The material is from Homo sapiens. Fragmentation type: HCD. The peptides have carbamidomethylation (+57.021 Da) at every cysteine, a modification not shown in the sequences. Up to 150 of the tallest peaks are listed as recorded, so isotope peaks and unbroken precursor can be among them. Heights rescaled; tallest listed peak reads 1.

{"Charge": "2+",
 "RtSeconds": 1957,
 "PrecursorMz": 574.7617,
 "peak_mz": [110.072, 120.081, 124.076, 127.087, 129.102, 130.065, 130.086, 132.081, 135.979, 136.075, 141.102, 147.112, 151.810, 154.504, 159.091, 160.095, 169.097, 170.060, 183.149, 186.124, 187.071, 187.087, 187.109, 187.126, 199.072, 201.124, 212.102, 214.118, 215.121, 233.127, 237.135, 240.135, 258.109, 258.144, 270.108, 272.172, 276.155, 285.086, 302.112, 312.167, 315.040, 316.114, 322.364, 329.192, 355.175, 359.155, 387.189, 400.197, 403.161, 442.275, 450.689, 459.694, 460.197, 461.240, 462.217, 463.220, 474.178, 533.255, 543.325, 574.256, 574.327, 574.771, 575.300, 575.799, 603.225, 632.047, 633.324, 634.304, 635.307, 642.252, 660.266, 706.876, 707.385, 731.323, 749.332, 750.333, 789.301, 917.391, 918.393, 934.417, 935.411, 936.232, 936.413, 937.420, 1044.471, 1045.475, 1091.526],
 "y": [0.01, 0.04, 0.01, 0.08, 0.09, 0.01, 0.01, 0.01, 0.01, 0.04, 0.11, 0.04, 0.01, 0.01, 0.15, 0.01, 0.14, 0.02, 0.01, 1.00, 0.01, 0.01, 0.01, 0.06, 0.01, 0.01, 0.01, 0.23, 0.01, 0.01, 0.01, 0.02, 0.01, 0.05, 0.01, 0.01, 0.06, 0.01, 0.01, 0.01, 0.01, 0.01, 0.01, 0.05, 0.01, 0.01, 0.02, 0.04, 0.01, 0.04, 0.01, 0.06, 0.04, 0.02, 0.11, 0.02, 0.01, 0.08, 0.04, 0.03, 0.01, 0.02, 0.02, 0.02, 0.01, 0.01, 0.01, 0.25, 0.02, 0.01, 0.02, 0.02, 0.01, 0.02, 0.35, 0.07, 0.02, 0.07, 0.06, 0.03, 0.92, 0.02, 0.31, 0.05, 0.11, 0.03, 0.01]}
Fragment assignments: y1 +K 147.112; y2 +E 276.155; y4 +GQ(deam) 462.217; y5 +A 533.255; y6 +T 634.304; y7 +D 749.332; y8 +W 935.411; b2 +NV 214.118; b3 +W 400.197; y1-H2O 129.102; y1-NH3 130.086; y2-H2O 258.144; y3-H2O 387.189; y7-H2O 731.323; y8-H2O 917.391; y8-NH3 2+ 459.694; a2 186.124; internal GQ(deam) 187.071; internal AGQ(deam) 258.109; internal WD 302.112; internal GQ(deam)E 316.114; internal TAGQ(deam) 359.155; internal WDT 403.161; imm. W 159.091; imm. W 13C 160.095; b2 13C 215.121; y8-NH3 2+ 13C 460.197; y4 13C 463.220; y6 13C 635.307; y7 13C 750.333; y8-H2O 13C 918.393; y8 13C 936.413; y8 13C2 937.420
ID: NVWDTAGQ(deam)EK
Assignment confidence: 99%
PTMs: deamidation on Q8 | Molecular formula: C49H73N13O19 | Source protein: GTP-binding nuclear protein Ran (RAN, P62826) | Location: 62-71 | Taxon: Homo sapiens | Neutral mass: 1147.509 Da | Stretches of unproven order: N1-V2, G7-Q8